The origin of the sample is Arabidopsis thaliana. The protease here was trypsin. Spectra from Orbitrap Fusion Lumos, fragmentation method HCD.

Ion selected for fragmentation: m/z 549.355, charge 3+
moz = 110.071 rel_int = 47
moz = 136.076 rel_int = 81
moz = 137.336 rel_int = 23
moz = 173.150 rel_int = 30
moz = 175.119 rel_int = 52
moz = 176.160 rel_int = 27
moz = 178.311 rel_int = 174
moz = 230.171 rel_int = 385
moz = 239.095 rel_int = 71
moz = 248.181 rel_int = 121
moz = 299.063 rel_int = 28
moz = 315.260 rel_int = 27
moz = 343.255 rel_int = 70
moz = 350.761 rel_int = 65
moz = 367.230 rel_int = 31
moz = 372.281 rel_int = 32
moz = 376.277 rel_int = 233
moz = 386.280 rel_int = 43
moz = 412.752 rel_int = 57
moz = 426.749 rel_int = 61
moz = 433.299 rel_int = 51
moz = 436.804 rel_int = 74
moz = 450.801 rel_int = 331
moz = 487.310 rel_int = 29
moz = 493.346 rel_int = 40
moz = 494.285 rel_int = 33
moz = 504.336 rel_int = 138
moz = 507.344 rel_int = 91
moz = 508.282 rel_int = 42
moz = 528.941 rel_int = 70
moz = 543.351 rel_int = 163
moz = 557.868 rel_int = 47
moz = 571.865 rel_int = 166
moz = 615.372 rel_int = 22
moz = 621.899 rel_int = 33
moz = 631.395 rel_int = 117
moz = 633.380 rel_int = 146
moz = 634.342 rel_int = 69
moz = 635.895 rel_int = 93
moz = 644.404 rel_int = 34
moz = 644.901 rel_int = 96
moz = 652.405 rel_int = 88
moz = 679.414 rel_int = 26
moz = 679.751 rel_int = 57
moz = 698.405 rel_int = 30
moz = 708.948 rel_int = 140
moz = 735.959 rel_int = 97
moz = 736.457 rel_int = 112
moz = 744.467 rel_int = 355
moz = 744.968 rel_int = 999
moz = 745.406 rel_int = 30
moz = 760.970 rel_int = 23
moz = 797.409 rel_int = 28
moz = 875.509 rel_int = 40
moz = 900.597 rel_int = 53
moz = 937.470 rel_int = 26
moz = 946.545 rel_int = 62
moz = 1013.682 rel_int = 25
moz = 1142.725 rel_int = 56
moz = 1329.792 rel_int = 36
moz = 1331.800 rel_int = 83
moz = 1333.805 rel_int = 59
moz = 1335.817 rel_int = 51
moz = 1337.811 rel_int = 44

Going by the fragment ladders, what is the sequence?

For the precursor at m/z 549.355 in charge state 3+, the neutral mass is 1645.043 Da.

y ions, from the C-terminus, starting at water plus a proton (19.018):
y1 376.277: +357.259 = K(+229.16)
y2 504.336: +128.059 = Q
y3 633.380: +129.044 = E
y5 875.509: +242.129 = a gap (could be E + L/I, in either order)
y6 946.545: +71.036 = A
MH+ exceeds the last y ion by 699.51, corresponding to a gap (could be K(+229.16) + L/I, after taking off the terminal +229.16, in either order)

b series | from N-terminus | start H+ (1.007):
b1 343.255: +342.248 = L/I with the terminal +229.16
b? 900.597: +557.342 = an unread stretch
b? 1013.682: +113.085 = L/I
b? 1142.725: +129.043 = E
Going from the last b ion to the whole peptide (MH+ minus water): 485.31 = a gap (could be K(+229.16) + Q, in either order)

Between the cleavages of b 343.255 and y 946.545, by the precursor mass: 357.26 = K(+229.16)
Between the cleavages of b 900.597 and y 875.509, by the precursor mass: 129.05 = E

The matched sequence, (tmt)-LK(tmt)AELEQK(tmt), has a theoretical mass of 1645.038 Da. The masses do not tell L from I, so that choice is not read from the ladders.

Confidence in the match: almost certain, 99%
Fragment matches: 376.277 = y1+ | 504.336 = y2+ | 633.380 = y3+ | 875.509 = y5+ | 946.545 = y6+ | 652.405 = y7++ | 343.255 = b1+ | 350.761 = b2++ | 386.280 = b3++ | 900.597 = b4+ | 450.801 = b4++ | 1013.682 = b5+ | 507.344 = b5++ | 1142.725 = b6+ | 571.865 = b6++ | 635.895 = b7++ | 487.310 = y2-NH3+ | 615.372 = y3-H2O+ | 315.260 = a1+ | 543.351 = precursor-H2O+++ | 230.171 = tag ion